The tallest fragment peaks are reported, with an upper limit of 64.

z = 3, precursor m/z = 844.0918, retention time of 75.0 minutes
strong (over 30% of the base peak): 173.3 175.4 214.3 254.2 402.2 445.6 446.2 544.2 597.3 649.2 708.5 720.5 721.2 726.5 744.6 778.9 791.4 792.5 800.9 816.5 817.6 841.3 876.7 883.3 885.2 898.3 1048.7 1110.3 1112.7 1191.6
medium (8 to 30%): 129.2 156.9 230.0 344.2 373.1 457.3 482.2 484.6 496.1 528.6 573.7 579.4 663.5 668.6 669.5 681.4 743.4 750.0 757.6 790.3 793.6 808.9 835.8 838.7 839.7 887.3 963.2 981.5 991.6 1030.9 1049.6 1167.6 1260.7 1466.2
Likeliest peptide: AVTAEGSGAPGTLLDAAGTVAC[Carbamidomethyl]GTGAVR
Conf.: fairly high, 90%
Modified residues: carbamidomethylation on C22
Calculated monoisotopic mass: 2529.2493 Da
Bonds covered: 11 of 27
Order not fixed by the main ion series: A1-A9, T12-L13, L14-A17, T19-V20, C22-T24, A26-V27
Assignments: {"y3++": 173.3, "y1+": 175.4, "b3-H2O+": 254.2, "y4+": 402.2, "y7+": 720.5, "b9+": 744.6, "y16-H2O++": 757.6, "y8+": 791.4, "b10+": 841.3, "b11+": 898.3, "b12-H2O+": 981.5, "y10+": 991.6, "y11+": 1048.7, "y11+ 13C": 1049.6, "b13+": 1112.7}

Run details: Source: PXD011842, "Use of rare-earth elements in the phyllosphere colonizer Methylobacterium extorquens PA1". Sample source (organism): Methylorubrum extorquens PA1. Sample conditions: strain: PA1; material: bacterial cells. The digesting enzyme was trypsin. These are HCD spectra acquired on Orbitrap Fusion. The fragment scans are low resolution (about ±0.5 m/z).